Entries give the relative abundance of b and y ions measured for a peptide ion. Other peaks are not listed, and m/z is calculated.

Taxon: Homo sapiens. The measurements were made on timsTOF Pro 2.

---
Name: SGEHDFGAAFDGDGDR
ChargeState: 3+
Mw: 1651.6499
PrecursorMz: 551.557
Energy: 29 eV
mz: [347.17,391.16,436.68,462.19,519.22,526.19,634.24,673.26,682.26,730.28,781.31,783.32,801.32,852.35,872.35]
i: [202,350,503,316,999,257,637,316,540,303,321,269,432,296,508]
ann: ["y3","y7²⁺","b9²⁺","y4","y5","b5","y6","b6","b14²⁺","b7","y7","y15²⁺","b8","y8","b9"]

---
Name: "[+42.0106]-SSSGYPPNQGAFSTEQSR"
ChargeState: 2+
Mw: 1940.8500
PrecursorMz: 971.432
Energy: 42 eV
mz: [361.14,519.25,524.20,621.25,707.33,854.40,960.41,982.46,1322.56,1418.67]
i: [999,356,471,287,418,426,631,266,106,565]
ann: ["b4","y4","b5","b6","y6","y7","b9","y9","b13","y13"]

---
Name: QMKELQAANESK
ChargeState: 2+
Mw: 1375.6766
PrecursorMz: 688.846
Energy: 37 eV
mz: [388.20,548.27,619.30,630.33,747.36,758.39,829.42,860.45]
i: [726,823,388,630,696,763,999,848]
ann: ["b3","y5","y6","b5","y7","b6","b7","y8"]

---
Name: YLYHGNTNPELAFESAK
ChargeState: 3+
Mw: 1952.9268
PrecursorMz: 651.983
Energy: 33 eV
mz: [291.15,305.18,374.67,434.22,440.22,482.22,496.26,577.28,581.29,595.27,634.30,651.81,652.33,687.33,689.34,748.34,760.86,765.41,839.40,849.39,894.46,963.43,991.51,1189.53]
i: [275,396,246,482,341,553,983,399,732,359,388,186,711,388,254,252,275,999,517,346,194,210,451,144]
ann: ["y5²⁺","y3","b6²⁺","y4","b3","b8²⁺","y9²⁺","b4","y5","b10²⁺","b5","b11²⁺","y6","b12²⁺","y13²⁺","b6","b13²⁺","y7","y15²⁺","b7","y8","b8","y9","b10"]

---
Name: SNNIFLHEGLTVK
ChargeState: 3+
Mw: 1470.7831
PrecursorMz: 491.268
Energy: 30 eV
mz: [347.23,429.21,448.76,517.33,522.30,576.28,578.84,635.86,646.38,783.44,896.52,1043.59]
i: [850,924,882,584,957,999,903,819,718,999,303,558]
ann: ["y3","b4","y8²⁺","y5","y9²⁺","b5","y10²⁺","y11²⁺","y6","y7","y8","y9"]